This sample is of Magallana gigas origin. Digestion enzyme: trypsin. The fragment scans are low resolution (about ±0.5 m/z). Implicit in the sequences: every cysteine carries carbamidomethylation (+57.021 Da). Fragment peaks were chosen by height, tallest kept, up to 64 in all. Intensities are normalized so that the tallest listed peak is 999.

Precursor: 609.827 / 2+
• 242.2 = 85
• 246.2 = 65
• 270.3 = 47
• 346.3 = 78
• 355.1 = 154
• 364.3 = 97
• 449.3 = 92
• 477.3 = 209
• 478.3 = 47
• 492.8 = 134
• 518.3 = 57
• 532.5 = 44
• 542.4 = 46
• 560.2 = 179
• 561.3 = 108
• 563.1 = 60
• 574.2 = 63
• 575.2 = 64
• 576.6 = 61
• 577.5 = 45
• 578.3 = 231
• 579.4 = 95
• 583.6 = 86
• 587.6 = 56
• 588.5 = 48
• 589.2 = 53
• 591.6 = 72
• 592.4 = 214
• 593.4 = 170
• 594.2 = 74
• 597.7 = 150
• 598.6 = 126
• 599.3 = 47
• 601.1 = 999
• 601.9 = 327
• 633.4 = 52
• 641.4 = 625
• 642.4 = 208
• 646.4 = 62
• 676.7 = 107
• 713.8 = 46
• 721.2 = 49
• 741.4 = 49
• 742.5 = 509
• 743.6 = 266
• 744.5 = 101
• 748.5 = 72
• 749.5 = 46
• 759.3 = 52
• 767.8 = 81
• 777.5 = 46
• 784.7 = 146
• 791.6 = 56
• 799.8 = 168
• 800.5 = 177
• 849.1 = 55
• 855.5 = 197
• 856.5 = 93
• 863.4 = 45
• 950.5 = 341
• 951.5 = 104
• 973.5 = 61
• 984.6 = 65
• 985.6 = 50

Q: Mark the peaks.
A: 246.2 y(2) +AR, 641.4 y(6), 742.5 y(7) +T, 855.5 y(8) +I, 984.6 y(9) +E, 492.8 y(9)++, 364.3 b(3) +FSE, 477.3 b(4) +I, 578.3 b(5) +T, 973.5 b(9), 346.3 b(3)-H2O, 449.3 a(4), 601.1 prec-H2O++, 478.3 b(4) 13C, 579.4 b(5) 13C, 642.4 y(6) 13C, 743.6 y(7) 13C, 985.6 y(9) 13C

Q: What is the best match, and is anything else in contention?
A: FSEITPQAVAR (confidence 99%)

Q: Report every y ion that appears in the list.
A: y2, y6, y7, y8 and y9.

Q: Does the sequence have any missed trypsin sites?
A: No.